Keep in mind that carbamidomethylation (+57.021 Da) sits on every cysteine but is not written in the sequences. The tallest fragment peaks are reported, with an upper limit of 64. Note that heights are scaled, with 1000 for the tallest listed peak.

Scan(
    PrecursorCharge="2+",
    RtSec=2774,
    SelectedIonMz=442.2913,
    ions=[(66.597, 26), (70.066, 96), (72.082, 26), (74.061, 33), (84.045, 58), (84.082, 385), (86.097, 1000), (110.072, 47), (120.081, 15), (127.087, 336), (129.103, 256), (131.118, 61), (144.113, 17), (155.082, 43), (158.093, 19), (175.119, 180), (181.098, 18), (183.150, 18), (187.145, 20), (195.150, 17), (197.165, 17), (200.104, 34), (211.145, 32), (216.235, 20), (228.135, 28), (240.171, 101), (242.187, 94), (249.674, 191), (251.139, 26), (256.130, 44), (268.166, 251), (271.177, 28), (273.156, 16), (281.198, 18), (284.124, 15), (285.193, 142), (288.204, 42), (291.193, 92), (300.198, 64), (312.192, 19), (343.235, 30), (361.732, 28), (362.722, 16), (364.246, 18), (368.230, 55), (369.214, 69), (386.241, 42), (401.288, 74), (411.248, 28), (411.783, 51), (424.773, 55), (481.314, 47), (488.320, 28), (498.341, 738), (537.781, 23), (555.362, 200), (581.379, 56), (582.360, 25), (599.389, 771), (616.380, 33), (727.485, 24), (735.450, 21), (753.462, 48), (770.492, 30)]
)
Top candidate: LK[+43.0058]TPLIR
Reliability: moderate
Not ruled out: [+43.0058]-LKTPLIR (very weak)
The site of the modification is ambiguous.
Source protein: F420-dependent formate dehydrogenase 1 subunit alpha (fdhA1, Q6LXQ1)
Protein positions: 61-67
Species: Methanococcus maripaludis
Precursor neutral mass: 882.568 Da
Fragment ions for the leading candidate: Imm-L/I 86.097; y5 599.389; y4 498.341; b2-NH3 268.166; y4^2 249.674; y1 175.119; b2 285.193; Imm-P 70.066; y5-H2O^2 291.193; y3 401.288; b3-NH3 369.214; y5^2 300.198; y5-H2O 581.379; b3-H2O 368.230; y6-NH3 753.462; y4-NH3 481.314; y2 288.204; b3 386.241; Imm-T 74.061; int PL 211.145; y6 770.492; y2-NH3 271.177; y5-NH3 582.360; int TPL 312.192; y1-NH3 158.093; int PL-CO 183.150; int K[+43.0058]T 273.156

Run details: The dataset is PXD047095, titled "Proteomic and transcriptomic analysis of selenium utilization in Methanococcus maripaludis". In terms of species, the sample is from Methanococcus maripaludis. The sample: strain: JJ (DSM 2067); genome: CP026606; material: cells; medium: McSe medium. The peptides come from proteins digested with trypsin. The spectra come from Q Exactive, and fragmentation was by HCD.